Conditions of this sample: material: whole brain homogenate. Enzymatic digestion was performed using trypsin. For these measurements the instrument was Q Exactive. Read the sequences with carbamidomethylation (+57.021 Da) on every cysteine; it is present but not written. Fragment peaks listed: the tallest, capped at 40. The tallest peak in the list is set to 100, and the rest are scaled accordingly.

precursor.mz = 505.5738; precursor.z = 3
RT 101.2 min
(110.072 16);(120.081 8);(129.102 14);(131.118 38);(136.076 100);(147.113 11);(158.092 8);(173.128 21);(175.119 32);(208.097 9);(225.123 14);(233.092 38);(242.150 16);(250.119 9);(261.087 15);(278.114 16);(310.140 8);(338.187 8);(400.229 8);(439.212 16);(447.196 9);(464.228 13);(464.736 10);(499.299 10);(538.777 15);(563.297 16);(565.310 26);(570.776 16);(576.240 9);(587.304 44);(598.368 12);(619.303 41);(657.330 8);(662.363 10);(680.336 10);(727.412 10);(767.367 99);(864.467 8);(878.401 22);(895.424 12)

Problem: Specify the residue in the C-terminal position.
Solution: Arginine, symbol R.

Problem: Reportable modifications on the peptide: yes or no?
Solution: Yes - oxidation on M11.

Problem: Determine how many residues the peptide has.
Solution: 13 residues long.

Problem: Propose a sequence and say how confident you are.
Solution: YNPPDHEVVAM[Oxidation]AR (confident, 99%)

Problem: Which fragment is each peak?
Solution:
136.076: imm Y
587.304: y11-CH4SO²⁺
619.303: y11²⁺
175.119: y1
110.072: imm H
570.776: y10²⁺
278.114: b2
563.297: y5
538.777: y10-CH4SO²⁺
261.087: b2-NH3
464.228: y4
598.368: y6-CH4SO
662.363: y6
499.299: y5-CH4SO
464.736: y8²⁺
727.412: y7-CH4SO
250.119: a2
576.240: internal PPDHE
447.196: internal PPDH
310.140: internal PPD
864.467: y8-CH4SO
158.092: y1-NH3
400.229: y4-CH4SO
Further peaks fit a co-eluting peptide: LQSDNLYR (2+, m/z 504.76): b2 242.150, y4 565.310, y5 680.336, y6 767.367, y7 895.424